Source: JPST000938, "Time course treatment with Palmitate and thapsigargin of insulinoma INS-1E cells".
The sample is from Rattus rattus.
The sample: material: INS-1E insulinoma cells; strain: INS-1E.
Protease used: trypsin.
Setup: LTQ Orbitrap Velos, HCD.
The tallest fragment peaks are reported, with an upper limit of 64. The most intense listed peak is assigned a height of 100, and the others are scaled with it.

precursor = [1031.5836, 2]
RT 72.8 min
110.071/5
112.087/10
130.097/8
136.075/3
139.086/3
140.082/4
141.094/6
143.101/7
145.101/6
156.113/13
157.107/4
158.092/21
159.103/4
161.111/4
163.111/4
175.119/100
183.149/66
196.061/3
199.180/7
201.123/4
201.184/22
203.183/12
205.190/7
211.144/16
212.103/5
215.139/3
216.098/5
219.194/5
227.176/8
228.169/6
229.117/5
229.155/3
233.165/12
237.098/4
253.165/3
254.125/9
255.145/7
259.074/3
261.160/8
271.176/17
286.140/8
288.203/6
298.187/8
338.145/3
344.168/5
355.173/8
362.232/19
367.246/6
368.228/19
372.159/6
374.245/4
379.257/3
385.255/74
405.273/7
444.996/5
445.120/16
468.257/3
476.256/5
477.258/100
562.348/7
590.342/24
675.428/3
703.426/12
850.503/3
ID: [iTRAQ8plex]-GDLLFLTNRVEDPIR
Match confidence: high
Chemical formula: C85[13C]7H152N25[15N]O27 | Calculated monoisotopic mass: 2061.1525 Da | Precursor mass error: +0.1 ppm | Share of listed intensity explained: 71% | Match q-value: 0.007 | Stretches of unproven order: L6-D12
Assigned peaks: 175.119 y1 +R, 288.203 y2 +I, 385.255 y3 +P, 362.232 b1 +[iTRAQ8plex]-G, 477.258 b2 +D, 590.342 b3 +L, 703.426 b4 +L, 850.503 b5 +F, 157.107 y1-H2O, 158.092 y1-NH3, 271.176 y2-NH3, 367.246 y3-H2O, 368.228 y3-NH3, 562.348 a3, 675.428 a4, 183.149 internal PI-CO, 199.180 internal LL-CO, 201.123 internal DL-CO, 211.144 internal PI, 215.139 internal LT, 216.098 internal TN, 227.176 internal LL, 229.117 internal DL, 233.165 internal LF-CO, 261.160 internal LF, 374.245 internal LLF, 476.256 internal FLTN, 112.087 Imm-R-NH3